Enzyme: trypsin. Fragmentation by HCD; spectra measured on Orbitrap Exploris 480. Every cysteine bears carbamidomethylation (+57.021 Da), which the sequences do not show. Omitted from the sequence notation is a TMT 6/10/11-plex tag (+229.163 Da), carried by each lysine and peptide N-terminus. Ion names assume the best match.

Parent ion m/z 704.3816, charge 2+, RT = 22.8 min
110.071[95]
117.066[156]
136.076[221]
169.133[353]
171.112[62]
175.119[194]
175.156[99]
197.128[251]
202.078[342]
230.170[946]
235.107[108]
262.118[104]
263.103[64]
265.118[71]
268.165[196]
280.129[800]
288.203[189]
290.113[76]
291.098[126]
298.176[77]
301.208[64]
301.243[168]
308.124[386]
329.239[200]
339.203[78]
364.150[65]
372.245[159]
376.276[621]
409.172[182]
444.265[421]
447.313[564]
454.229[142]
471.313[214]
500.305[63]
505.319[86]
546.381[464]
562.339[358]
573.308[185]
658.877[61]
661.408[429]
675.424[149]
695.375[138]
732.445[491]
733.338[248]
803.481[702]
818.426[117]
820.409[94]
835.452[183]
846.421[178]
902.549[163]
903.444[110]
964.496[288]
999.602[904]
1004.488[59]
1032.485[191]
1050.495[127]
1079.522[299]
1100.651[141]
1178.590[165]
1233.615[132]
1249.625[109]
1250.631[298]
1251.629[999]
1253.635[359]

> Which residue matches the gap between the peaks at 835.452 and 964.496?
Difference 129.044, in line with glutamate (E) (residue mass 129.043).

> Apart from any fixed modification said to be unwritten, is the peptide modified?
None.

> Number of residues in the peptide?
The peptide is 8 residues long.

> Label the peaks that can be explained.
376.276	y1 +K
505.319	y2 +E
562.339	y3 +G
675.424	y4 +I
835.452	y5 +C
964.496	y6 +E
1079.522	y7 +D
329.239	b1 +V
444.265	b2 +D
573.308	b3 +E
733.338	b4 +C
846.421	b5 +I
903.444	b6 +G
1032.485	b7 +E
818.426	y5-NH3
301.243	a1
1004.488	a7
695.375	parent-H2O++
230.170	tag ion

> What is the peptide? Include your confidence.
{"VDECIGEK": 0.99}